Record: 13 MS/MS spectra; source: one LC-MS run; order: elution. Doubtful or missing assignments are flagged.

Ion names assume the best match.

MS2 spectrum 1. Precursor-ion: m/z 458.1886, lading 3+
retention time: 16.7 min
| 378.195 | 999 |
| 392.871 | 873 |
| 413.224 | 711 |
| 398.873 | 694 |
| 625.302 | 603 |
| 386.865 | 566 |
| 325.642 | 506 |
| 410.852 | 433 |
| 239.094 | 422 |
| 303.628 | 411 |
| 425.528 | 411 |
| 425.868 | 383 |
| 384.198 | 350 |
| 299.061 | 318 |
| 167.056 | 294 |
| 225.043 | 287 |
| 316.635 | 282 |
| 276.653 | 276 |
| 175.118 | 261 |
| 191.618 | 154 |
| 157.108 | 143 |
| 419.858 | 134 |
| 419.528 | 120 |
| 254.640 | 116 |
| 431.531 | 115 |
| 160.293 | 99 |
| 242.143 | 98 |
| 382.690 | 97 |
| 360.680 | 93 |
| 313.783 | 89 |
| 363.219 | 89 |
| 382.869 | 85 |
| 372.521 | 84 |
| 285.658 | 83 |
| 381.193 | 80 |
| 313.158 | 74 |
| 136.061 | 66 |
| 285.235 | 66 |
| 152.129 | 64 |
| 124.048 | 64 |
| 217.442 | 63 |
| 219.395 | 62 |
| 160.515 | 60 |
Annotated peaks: 175.118 y1, 413.224 y3, 625.302 y5, 313.158 y5 2+, 157.108 b2 2+, 191.618 b3-H3PO4 2+, 242.143 b4-H3PO4 2+, 325.642 b5-H3PO4 2+, 425.528 prec-H3PO4 3+
Leading candidate: RRS[Phospho]TS[Phospho]PDHTR - high; else RRST[Phospho]S[Phospho]PDHTR - very low
Same sequence; the site is what is uncertain.
Modified residues: phosphorylation on S3 and phosphorylation on S5
Error: -0.5 ppm
Explained intensity: 26%
Source protein: A-kinase anchor protein 17A (AKAP17A, Q02040)
Residues: 636-645
Organism: Homo sapiens

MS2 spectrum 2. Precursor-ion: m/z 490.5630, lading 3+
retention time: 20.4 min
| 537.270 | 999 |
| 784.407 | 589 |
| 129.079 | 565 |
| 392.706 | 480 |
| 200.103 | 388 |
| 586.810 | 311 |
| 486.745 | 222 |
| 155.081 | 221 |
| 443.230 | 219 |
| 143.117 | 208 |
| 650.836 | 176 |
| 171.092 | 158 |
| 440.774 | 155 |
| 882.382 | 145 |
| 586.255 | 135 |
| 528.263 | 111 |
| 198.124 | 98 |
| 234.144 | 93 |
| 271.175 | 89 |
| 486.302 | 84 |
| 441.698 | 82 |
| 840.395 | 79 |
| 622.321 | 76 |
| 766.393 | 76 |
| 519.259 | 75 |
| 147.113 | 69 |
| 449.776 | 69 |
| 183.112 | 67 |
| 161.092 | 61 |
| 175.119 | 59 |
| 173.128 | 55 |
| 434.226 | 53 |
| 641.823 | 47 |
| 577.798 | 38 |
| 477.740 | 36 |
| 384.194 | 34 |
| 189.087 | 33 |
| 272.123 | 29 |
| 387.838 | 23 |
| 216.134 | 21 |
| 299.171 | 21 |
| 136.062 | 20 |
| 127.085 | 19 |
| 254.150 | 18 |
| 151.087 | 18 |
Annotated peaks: 147.113 y1, 234.144 y2, 882.382 y7, 441.698 y7 2+, 586.255 y10 2+, 200.103 b3, 299.171 b4, 216.134 y2-H2O, 784.407 y7-H3PO4, 392.706 y7-H3PO4 2+, 443.230 y8-H3PO4 2+, 486.745 y9-H3PO4 2+, 537.270 y10-H3PO4 2+, 586.810 y11-H3PO4 2+, 622.321 y12-H3PO4 2+, 650.836 y13-H3PO4 2+, 271.175 a4, 161.092 internal TS-CO, 189.087 internal TS
Leading candidate: AGAVTSTPNRNS[Phospho]SK - high; else AGAVTSTPNRNSS[Phospho]K - very low
Same sequence; the site is what is uncertain.
Modified residues: phosphorylation on S12
Error: +0.0 ppm
Explained intensity: 64%
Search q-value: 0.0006
Source protein: Protein phosphatase 1H (PPM1H, Q9ULR3)
Residues: 107-120
Organism: Homo sapiens

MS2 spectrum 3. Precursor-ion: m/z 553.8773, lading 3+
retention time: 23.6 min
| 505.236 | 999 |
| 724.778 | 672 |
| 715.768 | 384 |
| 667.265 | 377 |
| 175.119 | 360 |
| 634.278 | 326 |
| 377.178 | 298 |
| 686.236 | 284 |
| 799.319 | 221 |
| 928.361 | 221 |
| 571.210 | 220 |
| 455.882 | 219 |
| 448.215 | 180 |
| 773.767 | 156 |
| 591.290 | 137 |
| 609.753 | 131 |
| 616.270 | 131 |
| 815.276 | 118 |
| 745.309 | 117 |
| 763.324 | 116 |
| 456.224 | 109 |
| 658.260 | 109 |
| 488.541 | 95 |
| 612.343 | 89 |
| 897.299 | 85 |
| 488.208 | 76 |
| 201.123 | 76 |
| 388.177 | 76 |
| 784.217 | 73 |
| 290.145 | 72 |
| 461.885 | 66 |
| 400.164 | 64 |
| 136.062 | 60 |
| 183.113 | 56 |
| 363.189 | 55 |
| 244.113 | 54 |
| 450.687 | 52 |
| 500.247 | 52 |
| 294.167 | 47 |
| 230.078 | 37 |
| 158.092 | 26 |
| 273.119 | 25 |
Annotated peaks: 175.119 y1, 290.145 y2, 377.178 y3, 448.215 y4, 505.236 y5, 634.278 y6, 763.324 y7, 773.767 y13 2+, 500.247 b4, 897.299 b7, 158.092 y1-NH3, 273.119 y2-NH3, 488.208 y5-NH3, 244.113 y5-H2O 2+, 616.270 y6-H2O, 745.309 y7-H2O, 609.753 y11-H3PO4 2+, 667.265 y12-H3PO4 2+, 724.778 y13-H3PO4 2+, 799.319 b7-H3PO4, 400.164 b7-H3PO4 2+, 928.361 b8-H3PO4, 201.123 a2
Leading candidate: IDDRDS[Phospho]DEEGASDR - very high
Modified residues: phosphorylation on S6
Error: +2.6 ppm
Explained intensity: 68%
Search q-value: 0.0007
Source protein: ATP-dependent RNA helicase DDX54 (DDX54, Q8TDD1)
Residues: 777-790
Organism: Homo sapiens

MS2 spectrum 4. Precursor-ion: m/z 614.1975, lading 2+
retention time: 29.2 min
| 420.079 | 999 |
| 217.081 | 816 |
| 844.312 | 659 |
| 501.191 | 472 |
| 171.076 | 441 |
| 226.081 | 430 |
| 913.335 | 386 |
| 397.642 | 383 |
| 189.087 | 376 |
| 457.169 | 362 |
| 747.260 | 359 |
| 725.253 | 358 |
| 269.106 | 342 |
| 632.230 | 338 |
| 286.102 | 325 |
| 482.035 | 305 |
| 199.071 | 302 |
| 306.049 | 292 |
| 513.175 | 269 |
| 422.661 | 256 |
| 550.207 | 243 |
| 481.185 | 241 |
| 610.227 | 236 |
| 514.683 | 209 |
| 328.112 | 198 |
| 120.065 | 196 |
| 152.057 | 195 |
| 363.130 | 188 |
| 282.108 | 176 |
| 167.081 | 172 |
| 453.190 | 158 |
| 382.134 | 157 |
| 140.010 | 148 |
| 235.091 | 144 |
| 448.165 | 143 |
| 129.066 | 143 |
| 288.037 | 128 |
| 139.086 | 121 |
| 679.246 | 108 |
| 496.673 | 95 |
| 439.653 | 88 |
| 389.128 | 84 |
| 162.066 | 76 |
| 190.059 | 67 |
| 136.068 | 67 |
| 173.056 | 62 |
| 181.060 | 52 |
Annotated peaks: 120.065 y1, 235.091 y2, 501.191 y4, 632.230 y5, 747.260 y6, 844.312 y7, 422.661 y7 2+, 217.081 b2, 913.335 y8-H3PO4, 457.169 y8-H3PO4 2+, 514.683 y9-H3PO4 2+, 199.071 b2-H2O, 286.102 b3-H3PO4, 448.165 b8-H3PO4 2+, 189.087 a2, 269.106 internal MH, 382.134 internal HED, 481.185 internal PDMH, 513.175 internal DMHE, 610.227 internal PDMHE, 725.253 internal PDMHED
Leading candidate: TDS[Phospho]PDMHEDT - very high
Modified residues: phosphorylation on S3
Error: +0.5 ppm
Explained intensity: 56%
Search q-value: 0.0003
Source protein: DET1- and DDB1-associated protein 1 (DDA1, Q9BW61)
Residues: 93-102
Organism: Homo sapiens

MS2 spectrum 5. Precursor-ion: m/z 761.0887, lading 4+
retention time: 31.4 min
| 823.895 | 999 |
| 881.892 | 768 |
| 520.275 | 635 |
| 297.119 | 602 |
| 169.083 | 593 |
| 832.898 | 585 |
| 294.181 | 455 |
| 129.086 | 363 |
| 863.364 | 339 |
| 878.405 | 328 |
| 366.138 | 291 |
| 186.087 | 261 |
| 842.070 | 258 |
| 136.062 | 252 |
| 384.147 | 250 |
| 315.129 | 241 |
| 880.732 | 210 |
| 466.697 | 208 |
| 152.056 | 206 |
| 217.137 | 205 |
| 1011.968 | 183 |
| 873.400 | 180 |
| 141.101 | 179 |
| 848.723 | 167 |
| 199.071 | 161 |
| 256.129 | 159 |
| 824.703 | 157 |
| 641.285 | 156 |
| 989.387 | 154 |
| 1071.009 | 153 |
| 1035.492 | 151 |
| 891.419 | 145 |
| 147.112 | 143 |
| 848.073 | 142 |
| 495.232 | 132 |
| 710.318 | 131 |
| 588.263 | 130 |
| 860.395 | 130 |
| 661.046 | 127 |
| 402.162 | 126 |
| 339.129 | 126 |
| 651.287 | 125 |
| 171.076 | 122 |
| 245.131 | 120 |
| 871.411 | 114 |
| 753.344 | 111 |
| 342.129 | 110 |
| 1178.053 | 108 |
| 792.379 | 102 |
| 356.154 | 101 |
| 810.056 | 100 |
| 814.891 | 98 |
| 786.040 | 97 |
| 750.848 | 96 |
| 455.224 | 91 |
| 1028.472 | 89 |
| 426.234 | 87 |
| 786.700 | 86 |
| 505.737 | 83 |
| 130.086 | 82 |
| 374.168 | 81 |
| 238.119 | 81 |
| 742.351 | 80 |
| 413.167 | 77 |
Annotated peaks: 147.112 y1, 294.181 y2, 520.275 y4, 989.387 y8, 881.892 y16 2+, 588.263 y16 3+, 710.318 y19 3+, 824.703 y23 3+, 880.732 y25 3+, 315.129 b3, 402.162 b4, 130.086 y1-NH3, 891.419 y8-H3PO4, 1028.472 y9-H3PO4, 832.898 y16-H3PO4 2+, 297.119 b3-H2O, 384.147 b4-H2O, 374.168 a4, 238.119 internal SPA-H2O, 256.129 internal SPA, 455.224 internal PASQA
Leading candidate: EGQSPASQAGTQHPPAQATAHSQSS[Phospho]PEFK - low; else EGQSPASQAGTQHPPAQATAHSQS[Phospho]SPEFK - very low; else EGQSPASQAGTQHPPAQATAHS[Phospho]QSSPEFK - very low
Same sequence; the site is what is uncertain.
Source protein: Ras and Rab interactor 3 (RIN3, Q8TB24)
Residues: 500-528
Organism: Homo sapiens

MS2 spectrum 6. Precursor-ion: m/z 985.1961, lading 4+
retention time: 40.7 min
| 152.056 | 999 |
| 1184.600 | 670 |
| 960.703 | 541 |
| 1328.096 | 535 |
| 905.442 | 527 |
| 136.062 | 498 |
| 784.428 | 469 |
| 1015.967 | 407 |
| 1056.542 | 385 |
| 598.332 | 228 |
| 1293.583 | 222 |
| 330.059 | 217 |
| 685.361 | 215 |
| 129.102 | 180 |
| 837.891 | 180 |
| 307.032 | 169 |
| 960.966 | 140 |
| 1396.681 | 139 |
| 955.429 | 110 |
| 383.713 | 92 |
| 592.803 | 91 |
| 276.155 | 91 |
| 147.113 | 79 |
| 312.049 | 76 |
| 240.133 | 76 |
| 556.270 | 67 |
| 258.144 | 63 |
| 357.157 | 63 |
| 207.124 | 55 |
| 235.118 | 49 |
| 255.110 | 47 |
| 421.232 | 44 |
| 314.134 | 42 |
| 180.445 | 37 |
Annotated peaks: 147.113 y1, 276.155 y2, 1293.583 y12, 837.891 y15 2+, 1015.967 y18 2+, 598.332 b5, 685.361 b6, 784.428 b7, 421.232 b8 2+, 1056.542 b10, 1184.600 b11, 592.803 b11 2+, 1396.681 b13, 129.102 y1-H2O, 258.144 y2-H2O, 255.110 b2-NH3, 383.713 b7-H2O 2+, 905.442 b17-H3PO4 2+, 960.703 prec-H3PO4 4+, 207.124 internal PH-CO, 235.118 internal PH, 314.134 internal PDT, 357.157 internal PVC[Carbamidomethyl]
Leading candidate: RDINVSVGSQQPDTKDS[Phospho]PVC[Carbamidomethyl]PHFTTNGNENSSIEK - high
Modified residues: phosphorylation on S17 and carbamidomethylation on C20
Error: -0.8 ppm
Explained intensity: 63%
Source protein: Lipopolysaccharide-responsive and beige-like anchor protein (LRBA, P50851)
Residues: 963-997
Organism: Homo sapiens

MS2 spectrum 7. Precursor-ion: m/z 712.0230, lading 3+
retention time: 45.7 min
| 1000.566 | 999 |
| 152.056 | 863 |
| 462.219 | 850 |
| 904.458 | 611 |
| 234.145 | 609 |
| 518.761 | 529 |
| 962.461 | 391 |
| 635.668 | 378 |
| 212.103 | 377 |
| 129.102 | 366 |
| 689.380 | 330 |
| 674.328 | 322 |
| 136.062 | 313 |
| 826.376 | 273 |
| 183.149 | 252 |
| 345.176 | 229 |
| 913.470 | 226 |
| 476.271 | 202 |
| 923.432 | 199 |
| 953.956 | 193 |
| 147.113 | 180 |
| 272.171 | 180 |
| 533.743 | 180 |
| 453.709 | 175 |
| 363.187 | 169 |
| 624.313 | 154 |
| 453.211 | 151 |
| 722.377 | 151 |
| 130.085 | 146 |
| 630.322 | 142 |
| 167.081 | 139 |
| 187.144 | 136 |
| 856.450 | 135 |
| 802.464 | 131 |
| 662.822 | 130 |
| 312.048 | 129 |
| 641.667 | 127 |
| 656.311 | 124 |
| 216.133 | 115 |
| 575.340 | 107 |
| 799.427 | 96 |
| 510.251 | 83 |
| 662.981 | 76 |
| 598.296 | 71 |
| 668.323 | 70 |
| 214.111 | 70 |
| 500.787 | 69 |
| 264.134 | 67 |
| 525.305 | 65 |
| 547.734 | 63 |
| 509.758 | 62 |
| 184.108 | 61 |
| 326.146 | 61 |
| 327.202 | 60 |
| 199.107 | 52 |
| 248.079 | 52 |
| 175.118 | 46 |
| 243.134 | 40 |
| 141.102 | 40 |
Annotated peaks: 147.113 y1, 234.145 y2, 363.187 y3, 476.271 y4, 575.340 y5, 689.380 y6, 802.464 y7, 1000.566 y9, 500.787 y9 2+, 962.461 y17 2+, 129.102 y1-H2O, 130.085 y1-NH3, 216.133 y2-H2O, 345.176 y3-H2O, 674.328 y12-H2O 2+, 799.427 y15-H3PO4 2+, 856.450 y16-H3PO4 2+, 913.470 y17-H3PO4 2+, 953.956 y17-NH3 2+, 518.761 b10-H3PO4 2+, 183.149 a2, 184.108 internal PN-CO, 199.107 internal PT, 212.103 internal PN, 243.134 internal LE, 326.146 internal PNN, 327.202 internal INV, 525.305 internal PTINV, 656.311 internal PNNSSR
Leading candidate: LPNNSSRPST[Phospho]PTINVLESK - low; else LPNNSSRPS[Phospho]TPTINVLESK - very low; else LPNNS[Phospho]SRPSTPTINVLESK - very low; else LPNNSS[Phospho]RPSTPTINVLESK - very low
Same sequence; the site is what is uncertain.
Source protein: Histone-lysine N-methyltransferase EZH2 (EZH2, Q15910)
Residues: 358-376
Organism: Homo sapiens

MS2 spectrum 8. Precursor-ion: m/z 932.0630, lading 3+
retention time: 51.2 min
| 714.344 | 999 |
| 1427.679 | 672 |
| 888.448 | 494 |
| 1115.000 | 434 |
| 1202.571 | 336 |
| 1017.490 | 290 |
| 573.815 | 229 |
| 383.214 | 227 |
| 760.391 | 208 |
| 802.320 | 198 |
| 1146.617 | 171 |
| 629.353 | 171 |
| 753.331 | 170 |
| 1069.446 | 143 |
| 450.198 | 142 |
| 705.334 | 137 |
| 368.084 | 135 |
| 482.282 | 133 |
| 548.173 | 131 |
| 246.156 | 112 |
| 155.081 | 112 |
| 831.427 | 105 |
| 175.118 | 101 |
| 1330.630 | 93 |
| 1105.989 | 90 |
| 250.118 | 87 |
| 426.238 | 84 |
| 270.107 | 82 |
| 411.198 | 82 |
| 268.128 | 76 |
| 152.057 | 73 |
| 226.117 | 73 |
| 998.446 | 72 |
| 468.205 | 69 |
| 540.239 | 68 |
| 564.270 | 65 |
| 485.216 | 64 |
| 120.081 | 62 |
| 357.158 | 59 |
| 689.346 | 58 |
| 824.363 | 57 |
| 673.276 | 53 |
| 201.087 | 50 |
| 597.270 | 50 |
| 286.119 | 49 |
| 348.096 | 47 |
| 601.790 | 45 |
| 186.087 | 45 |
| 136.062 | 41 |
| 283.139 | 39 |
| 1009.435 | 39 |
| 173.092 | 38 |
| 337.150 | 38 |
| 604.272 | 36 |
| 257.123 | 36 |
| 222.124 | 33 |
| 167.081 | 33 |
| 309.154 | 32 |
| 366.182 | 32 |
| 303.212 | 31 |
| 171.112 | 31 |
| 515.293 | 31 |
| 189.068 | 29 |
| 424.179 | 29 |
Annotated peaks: 175.118 y1, 246.156 y2, 383.214 y3, 482.282 y4, 629.353 y5, 760.391 y6, 831.427 y7, 888.448 y8, 1017.490 y9, 1202.571 y11, 601.790 y11 2+, 1330.630 y13, 1427.679 y14, 714.344 y14 2+, 1115.000 y22 2+, 201.087 b2, 368.084 b3, 564.270 y10-H2O 2+, 705.334 y14-H2O 2+, 1105.989 y22-H2O 2+, 270.107 b3-H3PO4, 468.205 b5-H3PO4, 548.173 b5-H2O, 824.363 b9-H3PO4, 1009.435 b11-H3PO4, 173.092 a2, 155.081 internal PG, 186.087 internal QG, 189.068 internal GM, 226.117 internal PGA, 257.123 internal AQG, 283.139 internal PGAG, 286.119 internal PGM, 357.158 internal PGMA, 411.198 internal PGAGQ, 485.216 internal PGMAQ, 540.239 internal PGAGQE, 120.081 imm F
Leading candidate: AES[Phospho]PTPGMAQGMEPGAGQEGAMFVHAR - very high
Modified residues: phosphorylation on S3
Error: -1.4 ppm
Explained intensity: 75%
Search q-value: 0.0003
Source protein: Vacuolar fusion protein MON1 homolog A (MON1A, Q86VX9)
Residues: 126-152
Organism: Homo sapiens

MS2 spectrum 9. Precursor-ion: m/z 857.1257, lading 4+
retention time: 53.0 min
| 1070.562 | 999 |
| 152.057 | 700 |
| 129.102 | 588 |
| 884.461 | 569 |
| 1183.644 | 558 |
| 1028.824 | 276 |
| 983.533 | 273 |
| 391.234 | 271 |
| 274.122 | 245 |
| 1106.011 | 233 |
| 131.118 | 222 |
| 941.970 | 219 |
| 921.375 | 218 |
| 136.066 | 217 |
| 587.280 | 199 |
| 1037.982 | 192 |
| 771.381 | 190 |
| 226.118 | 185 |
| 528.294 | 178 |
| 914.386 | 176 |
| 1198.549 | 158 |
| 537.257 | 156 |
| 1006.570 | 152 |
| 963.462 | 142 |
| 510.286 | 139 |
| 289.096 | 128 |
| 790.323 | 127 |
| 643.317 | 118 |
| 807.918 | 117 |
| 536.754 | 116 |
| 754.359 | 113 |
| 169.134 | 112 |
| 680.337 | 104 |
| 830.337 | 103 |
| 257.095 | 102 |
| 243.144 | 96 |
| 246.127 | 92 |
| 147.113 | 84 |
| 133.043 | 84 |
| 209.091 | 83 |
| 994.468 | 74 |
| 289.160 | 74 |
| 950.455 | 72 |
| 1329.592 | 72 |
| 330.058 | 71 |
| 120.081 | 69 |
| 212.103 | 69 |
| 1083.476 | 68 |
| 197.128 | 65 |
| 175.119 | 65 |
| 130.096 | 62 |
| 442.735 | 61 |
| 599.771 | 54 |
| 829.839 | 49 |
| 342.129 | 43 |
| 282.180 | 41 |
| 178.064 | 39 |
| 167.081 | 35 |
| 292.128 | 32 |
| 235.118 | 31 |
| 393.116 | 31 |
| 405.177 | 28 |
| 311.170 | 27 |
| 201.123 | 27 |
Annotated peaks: 147.113 y1, 391.234 y3, 528.294 y4, 643.317 y5, 771.381 y6, 884.461 y7, 442.735 y7 2+, 983.533 y8, 1070.562 y9, 1183.644 y10, 941.970 y16 2+, 274.122 b2, 921.375 b7, 129.102 y1-H2O, 510.286 y4-H2O, 754.359 y6-NH3, 1083.476 b9-CH4SO, 246.127 a2, 201.123 internal IS, 212.103 internal PN, 235.118 internal HP, 289.096 internal C[Carbamidomethyl]Q, 342.129 internal PED, 405.177 internal M[Oxidation]KE, 120.081 imm F, 133.043 imm C(cam)
Leading candidate: IC[Carbamidomethyl]QDM[Oxidation]KEPEDNS[Phospho]PNTC[Carbamidomethyl]QVISVIQDHPFK - high
Modified residues: carbamidomethylation on C2, oxidation on M5, phosphorylation on S12 and carbamidomethylation on C16
Error: -1.1 ppm
Explained intensity: 53%
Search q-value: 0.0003
Source protein: Hemogen (HEMGN, Q9BXL5)
Residues: 190-217
Organism: Homo sapiens

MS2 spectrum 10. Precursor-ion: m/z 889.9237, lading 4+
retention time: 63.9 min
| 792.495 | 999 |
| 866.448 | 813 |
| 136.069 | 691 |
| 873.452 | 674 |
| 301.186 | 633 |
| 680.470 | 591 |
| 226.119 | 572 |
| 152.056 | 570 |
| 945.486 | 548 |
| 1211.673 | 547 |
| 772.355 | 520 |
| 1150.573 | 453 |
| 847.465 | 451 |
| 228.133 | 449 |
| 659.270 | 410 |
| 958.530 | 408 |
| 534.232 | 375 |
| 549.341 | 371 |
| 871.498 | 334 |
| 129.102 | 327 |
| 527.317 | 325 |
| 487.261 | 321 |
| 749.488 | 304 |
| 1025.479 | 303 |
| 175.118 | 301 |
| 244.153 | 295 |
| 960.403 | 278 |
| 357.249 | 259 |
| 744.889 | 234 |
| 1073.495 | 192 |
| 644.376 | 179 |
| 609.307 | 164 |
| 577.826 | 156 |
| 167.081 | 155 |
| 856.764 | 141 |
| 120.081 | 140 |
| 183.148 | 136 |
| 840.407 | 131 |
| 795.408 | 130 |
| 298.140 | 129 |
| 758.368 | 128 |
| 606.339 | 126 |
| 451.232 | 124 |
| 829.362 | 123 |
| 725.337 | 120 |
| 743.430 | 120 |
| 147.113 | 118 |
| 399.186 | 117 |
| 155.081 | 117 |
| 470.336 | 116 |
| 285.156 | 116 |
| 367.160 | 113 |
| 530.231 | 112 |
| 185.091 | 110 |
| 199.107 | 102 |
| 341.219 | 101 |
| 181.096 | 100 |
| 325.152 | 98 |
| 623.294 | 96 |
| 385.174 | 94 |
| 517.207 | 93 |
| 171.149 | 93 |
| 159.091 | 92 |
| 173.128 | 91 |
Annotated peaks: 147.113 y1, 301.186 y3, 644.376 y7, 743.430 y8, 871.498 y10, 958.530 y11, 577.826 y13 2+, 1211.673 y14, 606.339 y14 2+, 744.889 y17 2+, 795.408 y18 2+, 866.448 y20 2+, 945.486 y22 2+, 129.102 y1-H2O, 399.186 b4-H3PO4, 530.231 b5-H3PO4, 659.270 b6-H3PO4, 772.355 b7-H3PO4, 829.362 b8-H3PO4, 960.403 b9-H3PO4, 228.133 internal GAV, 298.140 internal PEA
Leading candidate: S[Phospho]LSEMEIGMVVGGPEASAAATGGYGPVSGAVSGAKPGK - low; else SLS[Phospho]EMEIGMVVGGPEASAAATGGYGPVSGAVSGAKPGK - low
Same sequence; the site is what is uncertain.
Source protein: Serum response factor (SRF, P11831)
Residues: 101-138
Organism: Homo sapiens

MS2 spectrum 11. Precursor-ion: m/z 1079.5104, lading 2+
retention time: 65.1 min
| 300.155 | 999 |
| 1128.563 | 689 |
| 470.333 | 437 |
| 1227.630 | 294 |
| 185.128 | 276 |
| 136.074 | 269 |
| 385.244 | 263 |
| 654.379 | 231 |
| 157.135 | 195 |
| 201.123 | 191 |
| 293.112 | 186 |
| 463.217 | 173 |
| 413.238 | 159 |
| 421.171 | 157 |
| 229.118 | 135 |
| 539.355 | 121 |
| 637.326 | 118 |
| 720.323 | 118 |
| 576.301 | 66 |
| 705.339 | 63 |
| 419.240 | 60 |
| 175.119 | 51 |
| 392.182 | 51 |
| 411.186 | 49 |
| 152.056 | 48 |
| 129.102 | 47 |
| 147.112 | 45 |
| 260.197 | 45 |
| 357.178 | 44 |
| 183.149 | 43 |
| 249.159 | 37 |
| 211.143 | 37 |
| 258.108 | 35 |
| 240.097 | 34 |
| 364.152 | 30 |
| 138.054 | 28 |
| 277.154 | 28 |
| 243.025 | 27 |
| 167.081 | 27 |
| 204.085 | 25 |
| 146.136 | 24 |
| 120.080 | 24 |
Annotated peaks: 147.112 y1, 260.197 y2, 470.333 y4, 637.326 y5, 185.128 b2, 300.155 b3, 413.238 b4, 576.301 b5, 705.339 b6, 129.102 y1-H2O, 539.355 y5-H3PO4, 654.379 y6-H3PO4, 1128.563 y11-H3PO4, 1227.630 y12-H3PO4, 157.135 a2, 385.244 a4, 183.149 internal PL-CO, 201.123 internal ID-CO, 211.143 internal PL, 229.118 internal ID, 240.097 internal EQ-H2O, 249.159 internal IY-CO, 258.108 internal EQ, 277.154 internal IY, 293.112 internal YE, 357.178 internal EQV, 392.182 internal DIY, 421.171 internal YEQ, 136.074 imm Y
Leading candidate: AIDIYEQVGTNAMDS[Phospho]PLLK - very high
Modified residues: phosphorylation on S15
Error: -0.1 ppm
Explained intensity: 89%
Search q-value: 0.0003
Source protein: Alpha-soluble NSF attachment protein (NAPA, P54920)
Residues: 181-199
Organism: Homo sapiens

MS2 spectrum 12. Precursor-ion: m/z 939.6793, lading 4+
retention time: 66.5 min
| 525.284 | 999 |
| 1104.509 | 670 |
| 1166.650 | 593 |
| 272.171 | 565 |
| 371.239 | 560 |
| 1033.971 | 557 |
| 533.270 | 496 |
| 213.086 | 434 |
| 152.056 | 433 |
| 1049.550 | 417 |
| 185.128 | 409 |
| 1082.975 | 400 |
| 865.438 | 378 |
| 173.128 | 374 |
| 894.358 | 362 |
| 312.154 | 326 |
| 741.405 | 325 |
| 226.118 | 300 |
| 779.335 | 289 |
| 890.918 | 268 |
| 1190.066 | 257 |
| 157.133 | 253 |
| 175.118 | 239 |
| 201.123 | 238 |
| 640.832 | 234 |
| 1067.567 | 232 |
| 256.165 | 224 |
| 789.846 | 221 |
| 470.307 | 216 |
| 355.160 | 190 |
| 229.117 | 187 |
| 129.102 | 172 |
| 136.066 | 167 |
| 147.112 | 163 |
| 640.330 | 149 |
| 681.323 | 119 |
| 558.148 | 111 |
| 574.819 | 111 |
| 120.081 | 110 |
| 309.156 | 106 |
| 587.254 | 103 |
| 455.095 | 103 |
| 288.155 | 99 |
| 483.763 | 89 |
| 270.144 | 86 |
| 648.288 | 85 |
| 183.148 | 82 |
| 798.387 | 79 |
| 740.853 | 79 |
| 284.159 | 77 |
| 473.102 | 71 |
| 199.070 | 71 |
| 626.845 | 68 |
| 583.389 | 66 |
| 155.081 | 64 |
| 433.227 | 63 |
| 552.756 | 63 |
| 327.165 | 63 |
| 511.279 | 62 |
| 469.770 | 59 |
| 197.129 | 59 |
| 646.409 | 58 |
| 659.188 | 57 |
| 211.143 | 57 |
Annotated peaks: 175.118 y1, 533.270 y4, 648.288 y5, 779.335 y6, 894.358 y7, 1104.509 y9, 552.756 y9 2+, 185.128 b2, 256.165 b3, 741.405 b7, 483.763 b9 2+, 1067.567 b10, 1166.650 b11, 587.254 y10-H2O 2+, 740.853 y13-H2O 2+, 1082.975 y19-H3PO4 2+, 1049.550 b10-H2O, 525.284 b10-H2O 2+, 574.819 b11-H2O 2+, 157.133 a2, 173.128 internal TV-CO, 183.148 internal PL-CO, 197.129 internal VP, 201.123 internal TV, 211.143 internal PL, 226.118 internal PQ, 229.117 internal ID, 309.156 internal PQT-H2O, 312.154 internal DVP, 327.165 internal PQT, 355.160 internal EPQ, 120.081 imm F
Leading candidate: LAALKDEPQTVP[Oxidation]DVPS[Phospho]FGES[Phospho]PPLSPIDMDTQER - very low; else LAALKDEPQTVPDVPS[Phospho]FGES[Phospho]P[Oxidation]PLSPIDMDTQER - very low; else LAALKDEPQTVPDVPS[Phospho]FGES[Phospho]PP[Oxidation]LSPIDMDTQER - very low; else LAALKDEPQTVPDVP[Oxidation]S[Phospho]FGES[Phospho]PPLSPIDMDTQER - very low
Same sequence; the site is what is uncertain.

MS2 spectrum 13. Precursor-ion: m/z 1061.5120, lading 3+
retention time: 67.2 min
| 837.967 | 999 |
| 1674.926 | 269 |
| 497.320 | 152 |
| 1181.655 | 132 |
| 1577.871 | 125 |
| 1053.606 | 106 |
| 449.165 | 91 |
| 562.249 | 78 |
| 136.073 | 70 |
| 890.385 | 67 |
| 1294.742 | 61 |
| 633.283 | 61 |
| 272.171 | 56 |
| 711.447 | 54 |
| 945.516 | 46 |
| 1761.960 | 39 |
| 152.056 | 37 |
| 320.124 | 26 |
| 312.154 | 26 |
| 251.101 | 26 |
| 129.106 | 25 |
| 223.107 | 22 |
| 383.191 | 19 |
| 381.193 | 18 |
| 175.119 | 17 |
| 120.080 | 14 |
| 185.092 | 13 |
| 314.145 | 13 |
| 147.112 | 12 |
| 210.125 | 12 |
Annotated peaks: 175.119 y1, 272.171 y2, 497.320 y4, 711.447 y6, 1053.606 y10, 1181.655 y11, 1294.742 y12, 1577.871 y14, 1674.926 y15, 837.967 y15 2+, 1761.960 y16, 945.516 y18 2+, 251.101 b2, 320.124 b3-H3PO4, 449.165 b4-H3PO4, 562.249 b5-H3PO4, 633.283 b6-H3PO4, 890.385 b9-H3PO4, 223.107 a2, 185.092 internal SP, 381.193 internal PPW, 136.073 imm Y
Leading candidate: SYS[Phospho]ELAEGAAYAGASPPWLQAEAATLPKPR - high; else S[Phospho]YSELAEGAAYAGASPPWLQAEAATLPKPR - very low
Same sequence; the site is what is uncertain.
Modified residues: phosphorylation on S3
Error: +0.6 ppm
Explained intensity: 94%
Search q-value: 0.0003
Source protein: TANK-binding kinase 1-binding protein 1 (TBKBP1, A7MCY6)
Residues: 461-490
Organism: Homo sapiens

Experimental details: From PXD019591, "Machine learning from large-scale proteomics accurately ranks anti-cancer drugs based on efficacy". The biological material was derived from Homo sapiens. Experimental condition: material: cancer cell line. Cleavage enzyme: trypsin. The peptides were measured on Q Exactive Plus.